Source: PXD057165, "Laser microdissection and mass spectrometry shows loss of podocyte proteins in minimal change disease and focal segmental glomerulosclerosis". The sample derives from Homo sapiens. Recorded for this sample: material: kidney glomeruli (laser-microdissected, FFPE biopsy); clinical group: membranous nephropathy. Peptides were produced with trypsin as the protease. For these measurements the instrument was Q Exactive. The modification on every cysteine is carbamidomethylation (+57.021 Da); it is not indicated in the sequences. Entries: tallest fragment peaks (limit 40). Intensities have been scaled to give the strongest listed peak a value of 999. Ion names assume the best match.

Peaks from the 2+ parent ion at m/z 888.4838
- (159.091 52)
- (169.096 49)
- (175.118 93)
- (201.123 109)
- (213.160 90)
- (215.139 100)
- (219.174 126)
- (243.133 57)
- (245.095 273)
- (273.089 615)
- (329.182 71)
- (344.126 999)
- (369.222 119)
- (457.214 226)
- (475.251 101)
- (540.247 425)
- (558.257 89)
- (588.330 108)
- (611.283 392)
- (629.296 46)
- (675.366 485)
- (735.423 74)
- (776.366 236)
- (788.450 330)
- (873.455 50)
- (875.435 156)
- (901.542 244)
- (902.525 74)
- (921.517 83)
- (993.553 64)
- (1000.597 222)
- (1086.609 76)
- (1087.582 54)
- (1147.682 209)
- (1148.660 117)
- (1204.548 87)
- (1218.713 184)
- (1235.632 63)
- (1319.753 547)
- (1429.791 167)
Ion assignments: y4 475.251, y5 +L 588.330, y6 +S 675.366, y7 +I 788.450, y8 +L 901.542, y9 +V 1000.597, y10 +F 1147.682, y11 +A 1218.713, y12 +T 1319.753, b2 +[+26.0157]-DM 273.089, b3 +A 344.126, b4 +L 457.214, b5 +T 558.257, b6 +A 629.296, b7 +F 776.366, b8 +V 875.435, b13 1429.791, y2-NH3 201.123, y3-H2O 329.182, b5-H2O 540.247, b6-H2O 611.283, a2 245.095, int. VL 213.160, int. LT 215.139
Ranking:
- [+26.0157]-DMALTAFVLISLQEAK, probability 90%
Mods: an acetaldehyde adduct on the N-terminus | Precursor error: -0.5 ppm | Intensity explained: 84% | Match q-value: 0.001 | Protein: Complement C3 (C3, P01024) | Taxon: Homo sapiens | Residues the ladder does not order: D1-M2, E14-K16